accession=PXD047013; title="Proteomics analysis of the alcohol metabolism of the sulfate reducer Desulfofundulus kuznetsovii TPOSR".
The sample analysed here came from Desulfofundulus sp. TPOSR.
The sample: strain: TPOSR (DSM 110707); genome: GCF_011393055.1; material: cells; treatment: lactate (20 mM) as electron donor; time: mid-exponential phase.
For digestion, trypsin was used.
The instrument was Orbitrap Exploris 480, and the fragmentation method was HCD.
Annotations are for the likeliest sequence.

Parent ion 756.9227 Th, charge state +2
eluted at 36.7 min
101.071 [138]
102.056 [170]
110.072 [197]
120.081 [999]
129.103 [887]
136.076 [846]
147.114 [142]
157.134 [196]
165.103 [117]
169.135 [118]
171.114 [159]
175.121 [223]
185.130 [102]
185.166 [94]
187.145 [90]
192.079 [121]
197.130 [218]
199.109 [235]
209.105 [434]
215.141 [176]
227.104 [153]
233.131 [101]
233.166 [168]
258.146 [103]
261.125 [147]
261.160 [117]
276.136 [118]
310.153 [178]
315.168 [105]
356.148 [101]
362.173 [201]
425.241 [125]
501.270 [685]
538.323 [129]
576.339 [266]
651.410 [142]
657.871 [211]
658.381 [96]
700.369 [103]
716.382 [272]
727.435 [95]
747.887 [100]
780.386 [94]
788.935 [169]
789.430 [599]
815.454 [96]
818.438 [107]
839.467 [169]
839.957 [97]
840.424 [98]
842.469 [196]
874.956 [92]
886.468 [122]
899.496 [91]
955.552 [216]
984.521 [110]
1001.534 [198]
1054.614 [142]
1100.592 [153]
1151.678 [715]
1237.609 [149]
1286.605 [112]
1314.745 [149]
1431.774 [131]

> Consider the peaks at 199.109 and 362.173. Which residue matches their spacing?
The gap is 163.064, which matches tyrosine (Y), residue mass 163.063.

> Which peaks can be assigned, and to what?
y1: 147.114
y4: 501.270
y6: 727.435
y7: 842.469
y8: 955.552
y9: 1054.614
y10: 1151.678
y10²⁺: 576.339
y11: 1314.745
y11²⁺: 657.871
b2: 199.109
b3: 362.173
b8: 899.496
y1-H2O: 129.103
y2-NH3: 258.146
a2: 171.114
PVID internal: 425.241
PVIDLL internal: 651.410
immonium Q: 101.071
immonium E: 102.056
immonium Y: 136.076

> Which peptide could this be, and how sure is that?
TPYPVIDLLPEQK, confident

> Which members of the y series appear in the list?
y1, y4, y6, y7, y8, y9, y10 and y11.

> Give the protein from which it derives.
CTP synthase (pyrG, A0A6N7ISP2, Desulfofundulus thermobenzoicus), residues 410 to 422; it is shared, with other genes numbering 1.